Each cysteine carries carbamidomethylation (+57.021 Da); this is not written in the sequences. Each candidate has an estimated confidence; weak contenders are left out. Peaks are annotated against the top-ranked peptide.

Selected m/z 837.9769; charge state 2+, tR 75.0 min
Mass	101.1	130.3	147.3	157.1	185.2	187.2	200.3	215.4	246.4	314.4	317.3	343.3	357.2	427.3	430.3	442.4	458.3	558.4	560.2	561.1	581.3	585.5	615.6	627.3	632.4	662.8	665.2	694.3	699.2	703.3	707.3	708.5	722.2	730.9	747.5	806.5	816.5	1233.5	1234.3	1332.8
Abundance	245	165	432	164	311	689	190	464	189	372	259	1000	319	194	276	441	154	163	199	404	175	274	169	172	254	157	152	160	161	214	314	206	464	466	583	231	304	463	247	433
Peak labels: 147.3 y1 +K, 560.2 y5, 707.3 y6 +F, 806.5 y7 +V, 185.2 b2 +AL, 314.4 b3 +E, 427.3 b4 +L, 585.5 b6 +TG, 558.4 b10++, 130.3 y1-NH3, 157.1 a2
Rank 1: ALELTGLK(+43.01)VFGNEIK (0.90)
Formula: C76H127N19O23; Bonds covered: 8 of 14; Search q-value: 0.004; Precursor neutral mass: 1673.939 Da

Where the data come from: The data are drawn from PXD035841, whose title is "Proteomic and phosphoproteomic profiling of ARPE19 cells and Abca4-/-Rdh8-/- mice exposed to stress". Species in the dataset: Homo sapiens and Mus musculus. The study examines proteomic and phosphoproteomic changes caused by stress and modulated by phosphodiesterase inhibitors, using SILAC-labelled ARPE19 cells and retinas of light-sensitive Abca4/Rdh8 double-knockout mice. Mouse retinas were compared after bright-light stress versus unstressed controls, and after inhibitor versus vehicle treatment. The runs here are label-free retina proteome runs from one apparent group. Proteolysis was carried out with trypsin. Tandem mass spectra were obtained on Orbitrap Fusion Lumos by means of HCD fragmentation. Fragment tolerance: 0.5 m/z.